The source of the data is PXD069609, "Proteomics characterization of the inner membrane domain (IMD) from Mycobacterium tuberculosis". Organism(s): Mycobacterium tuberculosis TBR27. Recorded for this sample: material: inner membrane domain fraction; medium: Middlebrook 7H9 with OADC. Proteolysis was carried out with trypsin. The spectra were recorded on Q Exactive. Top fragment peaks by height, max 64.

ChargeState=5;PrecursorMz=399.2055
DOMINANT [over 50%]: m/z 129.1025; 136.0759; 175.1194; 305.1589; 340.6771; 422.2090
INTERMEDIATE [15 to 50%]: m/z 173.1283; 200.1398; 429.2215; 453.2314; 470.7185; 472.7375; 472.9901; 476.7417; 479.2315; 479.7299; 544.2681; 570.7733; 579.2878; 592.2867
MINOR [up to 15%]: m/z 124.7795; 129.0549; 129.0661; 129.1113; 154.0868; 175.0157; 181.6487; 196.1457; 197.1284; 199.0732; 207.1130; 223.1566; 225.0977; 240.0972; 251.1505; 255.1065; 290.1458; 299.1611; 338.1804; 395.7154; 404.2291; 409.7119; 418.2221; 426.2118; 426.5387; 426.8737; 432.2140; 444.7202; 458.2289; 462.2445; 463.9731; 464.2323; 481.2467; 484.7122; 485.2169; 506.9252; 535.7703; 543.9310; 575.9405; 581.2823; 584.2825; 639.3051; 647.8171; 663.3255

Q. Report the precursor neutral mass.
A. The calculation (m/z − 1.00728) × 5 returns 1990.991 Da.

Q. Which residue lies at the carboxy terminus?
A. The residue is arginine (R).

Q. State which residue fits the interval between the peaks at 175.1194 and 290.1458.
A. The two peaks differ by 115.0264; this matches aspartate (D), residue mass 115.0269.

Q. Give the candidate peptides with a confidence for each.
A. {"AKEQQLHSLNYAYRDR": "firm"}

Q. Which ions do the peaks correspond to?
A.
m/z 129.1113: R immonium
m/z 136.0759: Y immonium
m/z 175.1194: y1
m/z 200.1398: b2
m/z 223.1566: int LH-CO
m/z 225.0977: int HS
m/z 251.1505: int LH
m/z 290.1458: y2
m/z 305.1589: y4^2
m/z 338.1804: int LHS
m/z 340.6771: y5^2
m/z 409.7119: b7-NH3^2
m/z 418.2221: b7^2
m/z 422.2090: y6^2
m/z 429.2215: y3-NH3
m/z 432.2140: y10^3
m/z 453.2314: b8-NH3^2
m/z 470.7185: y7-NH3^2
m/z 479.2315: y7^2
m/z 479.7299: y7^2 M+1
m/z 535.7703: y8^2
m/z 570.7733: y9-NH3^2
m/z 579.2878: y9^2
m/z 592.2867: y4-NH3
m/z 639.3051: y10-NH3^2
m/z 647.8171: y10^2
m/z 663.3255: y5-NH3